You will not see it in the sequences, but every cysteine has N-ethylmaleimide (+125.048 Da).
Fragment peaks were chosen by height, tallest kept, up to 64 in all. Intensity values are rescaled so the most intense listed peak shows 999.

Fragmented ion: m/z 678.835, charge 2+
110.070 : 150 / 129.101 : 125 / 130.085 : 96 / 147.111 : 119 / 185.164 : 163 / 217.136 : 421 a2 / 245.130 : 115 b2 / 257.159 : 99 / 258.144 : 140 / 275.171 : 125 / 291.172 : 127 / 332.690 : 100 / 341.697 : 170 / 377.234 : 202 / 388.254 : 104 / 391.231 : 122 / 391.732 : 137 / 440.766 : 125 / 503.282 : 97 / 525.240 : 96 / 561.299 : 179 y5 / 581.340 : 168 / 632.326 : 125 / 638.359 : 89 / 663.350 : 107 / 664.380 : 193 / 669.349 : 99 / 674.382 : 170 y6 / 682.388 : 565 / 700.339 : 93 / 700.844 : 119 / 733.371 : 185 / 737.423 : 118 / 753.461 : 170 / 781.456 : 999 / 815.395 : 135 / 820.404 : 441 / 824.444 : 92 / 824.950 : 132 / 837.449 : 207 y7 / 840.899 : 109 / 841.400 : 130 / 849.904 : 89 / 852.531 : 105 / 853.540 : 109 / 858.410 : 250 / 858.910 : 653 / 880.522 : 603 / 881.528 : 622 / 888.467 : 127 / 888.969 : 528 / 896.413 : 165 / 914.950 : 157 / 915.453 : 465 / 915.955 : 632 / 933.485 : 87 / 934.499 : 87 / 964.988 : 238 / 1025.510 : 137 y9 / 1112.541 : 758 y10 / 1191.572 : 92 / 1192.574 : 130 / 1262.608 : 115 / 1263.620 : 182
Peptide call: MISGMYLGEVTR
ID confidence: fairly confident, 90%
Molecular formula: C58H97N15O18S2 | Theoretical neutral mass: 1355.6577 Da | Bonds covered: 5 of 11 | Order taken from the database: M1-I2, G4-M5, G8-R12

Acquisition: Species in the dataset: Yarrowia lipolytica and Rhodotorula toruloides. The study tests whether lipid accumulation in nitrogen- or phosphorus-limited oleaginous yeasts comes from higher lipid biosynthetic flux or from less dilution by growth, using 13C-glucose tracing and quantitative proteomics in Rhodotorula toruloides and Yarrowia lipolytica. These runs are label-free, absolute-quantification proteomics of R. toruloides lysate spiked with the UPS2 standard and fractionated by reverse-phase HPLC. Enzymatic digestion was performed using trypsin. For these spectra the fragmentation method was HCD.